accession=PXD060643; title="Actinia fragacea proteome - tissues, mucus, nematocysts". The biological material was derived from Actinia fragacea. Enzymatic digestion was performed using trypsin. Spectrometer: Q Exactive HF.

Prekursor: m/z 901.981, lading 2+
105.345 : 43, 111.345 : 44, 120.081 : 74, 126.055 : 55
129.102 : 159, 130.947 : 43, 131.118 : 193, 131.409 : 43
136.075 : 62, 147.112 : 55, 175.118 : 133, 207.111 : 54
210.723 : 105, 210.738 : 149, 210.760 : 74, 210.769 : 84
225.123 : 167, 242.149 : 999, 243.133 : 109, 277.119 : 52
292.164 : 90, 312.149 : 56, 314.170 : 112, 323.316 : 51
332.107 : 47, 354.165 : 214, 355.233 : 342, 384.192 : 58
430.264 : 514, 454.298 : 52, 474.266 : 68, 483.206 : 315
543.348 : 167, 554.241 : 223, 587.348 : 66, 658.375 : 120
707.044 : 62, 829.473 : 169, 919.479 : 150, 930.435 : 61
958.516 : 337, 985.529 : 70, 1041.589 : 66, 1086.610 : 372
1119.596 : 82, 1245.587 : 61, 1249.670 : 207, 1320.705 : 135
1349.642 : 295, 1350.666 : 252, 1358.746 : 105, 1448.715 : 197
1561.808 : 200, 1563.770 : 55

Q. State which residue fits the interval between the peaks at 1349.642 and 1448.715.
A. The gap equals 99.073 and corresponds to valine (V), which has a residue mass of 99.068.

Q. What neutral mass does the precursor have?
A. Result 1801.947 Da; calc: (m/z − 1.00728) × 2.

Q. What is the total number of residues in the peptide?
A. 16 residues.

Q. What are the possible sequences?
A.
1. IQLVDDTVNFDLPSVK (secure)

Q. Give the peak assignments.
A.
- F immonium, 120.08
- y1-H2O, 129.10
- y1, 147.11
- b2-NH3, 225.12
- b2, 242.15
- DDT internal, 332.11
- b3, 355.23
- y4, 430.26
- b4, 454.30
- y5, 543.35
- y6, 658.38
- y8, 919.48
- y10, 1119.60
- y12, 1349.64
- y13, 1448.72
- y14, 1561.81

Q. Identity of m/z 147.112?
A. That peak, m/z 147.112, is y1: the last residue (K), charge 1+.

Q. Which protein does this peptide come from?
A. Hemicentin-1-like (LOC116297261, A0A6P8I0R0, Actinia tenebrosa), residues 918 to 933.

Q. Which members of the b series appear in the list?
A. b2, b3 and b4.

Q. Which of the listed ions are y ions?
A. y1, y4, y5, y6, y8, y10, y12, y13 and y14.